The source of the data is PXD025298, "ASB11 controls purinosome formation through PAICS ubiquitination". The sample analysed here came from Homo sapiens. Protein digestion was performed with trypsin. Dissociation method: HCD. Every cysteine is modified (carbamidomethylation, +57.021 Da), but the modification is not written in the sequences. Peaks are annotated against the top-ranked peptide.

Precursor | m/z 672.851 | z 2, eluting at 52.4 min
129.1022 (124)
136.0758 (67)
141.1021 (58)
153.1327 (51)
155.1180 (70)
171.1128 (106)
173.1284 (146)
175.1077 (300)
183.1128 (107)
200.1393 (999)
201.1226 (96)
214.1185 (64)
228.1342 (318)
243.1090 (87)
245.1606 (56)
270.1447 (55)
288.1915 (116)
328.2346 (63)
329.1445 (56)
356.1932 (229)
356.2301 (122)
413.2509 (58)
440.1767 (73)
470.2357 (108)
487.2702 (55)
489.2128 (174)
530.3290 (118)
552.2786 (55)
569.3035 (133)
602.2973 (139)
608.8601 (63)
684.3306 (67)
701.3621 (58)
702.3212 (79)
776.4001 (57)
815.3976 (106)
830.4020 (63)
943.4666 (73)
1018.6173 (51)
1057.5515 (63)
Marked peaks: 200.1393 = a2; 228.1342 = b2; 175.1077 = y2; 356.1932 = b3; 489.2128 = internal DMK[GG]; 602.2973 = internal DMK[GG]I; 569.3035 = b5; 356.2301 = internal K[GG]I; 530.3290 = y4; 288.1915 = y3; 470.2357 = b4; 171.1128 = internal IG; 243.1090 = internal QN; 684.3306 = b6; 214.1185 = internal NV; 328.2346 = internal K[GG]I-CO; 413.2509 = internal K[GG]IG; 776.4001 = y6; 329.1445 = internal NVD; 487.2702 = internal MK[GG]I; 552.2786 = b5-NH3
Candidate: NLQNVDMK[GG]IGV
Certainty: secure
Intensity explained: 70%
Cleavages seen: 8 of 10
Protein match: CD44 antigen (CD44, P16070)
Organism: Homo sapiens
Neutral mass: 1343.687 Da